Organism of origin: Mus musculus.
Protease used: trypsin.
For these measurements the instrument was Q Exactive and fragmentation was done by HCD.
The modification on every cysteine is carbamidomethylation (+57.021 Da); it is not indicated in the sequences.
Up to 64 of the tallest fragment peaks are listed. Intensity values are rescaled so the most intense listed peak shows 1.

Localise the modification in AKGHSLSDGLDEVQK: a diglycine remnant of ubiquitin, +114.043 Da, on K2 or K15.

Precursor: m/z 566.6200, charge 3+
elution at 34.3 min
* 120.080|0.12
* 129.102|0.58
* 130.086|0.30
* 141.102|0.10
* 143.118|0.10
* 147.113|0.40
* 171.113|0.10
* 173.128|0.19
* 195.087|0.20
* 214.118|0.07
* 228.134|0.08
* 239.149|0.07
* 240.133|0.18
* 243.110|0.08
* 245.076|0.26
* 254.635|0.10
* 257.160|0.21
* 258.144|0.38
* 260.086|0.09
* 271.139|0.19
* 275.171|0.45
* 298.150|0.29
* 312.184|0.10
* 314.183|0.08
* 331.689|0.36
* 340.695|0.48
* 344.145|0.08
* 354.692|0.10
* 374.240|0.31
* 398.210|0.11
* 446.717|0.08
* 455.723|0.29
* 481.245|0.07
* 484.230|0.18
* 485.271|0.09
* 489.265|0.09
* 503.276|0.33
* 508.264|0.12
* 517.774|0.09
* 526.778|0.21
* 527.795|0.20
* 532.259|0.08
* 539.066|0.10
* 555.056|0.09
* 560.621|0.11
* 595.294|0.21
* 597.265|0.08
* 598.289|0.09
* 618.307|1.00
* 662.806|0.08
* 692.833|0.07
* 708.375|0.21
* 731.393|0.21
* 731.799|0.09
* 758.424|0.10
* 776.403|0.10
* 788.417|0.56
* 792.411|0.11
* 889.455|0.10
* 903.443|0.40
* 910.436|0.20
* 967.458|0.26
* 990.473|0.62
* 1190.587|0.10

Looking at y5 at 618.307, y7 at 788.417 and y9 at 990.473, the match is with K2, not with K15. The modified site is K2, giving AK[+114.0429]GHSLSDGLDEVQK.

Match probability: 0.99
Peak identities: 129.102 [y1-H2O] | 130.086 [y1-NH3] | 143.118 [GL-CO internal] | 147.113 [y1] | 171.113 [GL internal] | 195.087 [GH internal] | 228.134 [VQ internal] | 245.076 [DE internal] | 254.635 [b4²⁺] | 257.160 [y2-H2O] | 258.144 [y2-NH3] | 260.086 [SDG internal] | 275.171 [y2] | 298.150 [b5²⁺] | 314.183 [b2] | 344.145 [DEV internal] | 354.692 [b6²⁺] | 374.240 [y3] | 398.210 [b7²⁺] | 446.717 [b8-H2O²⁺] | 455.723 [b8²⁺] | 484.230 [b9²⁺] | 485.271 [y4-H2O] | 503.276 [y4] | 508.264 [b4] | 532.259 [b10-NH3²⁺] | 560.621 [p-H2O³⁺] | 595.294 [b5] | 598.289 [b11²⁺] | 618.307 [y5] | 662.806 [b12²⁺] | 692.833 [y13²⁺] | 708.375 [b6] | 731.393 [y6] | 788.417 [y7] | 903.443 [y8] | 910.436 [b8] | 967.458 [b9] | 990.473 [y9] | 1190.587 [y11]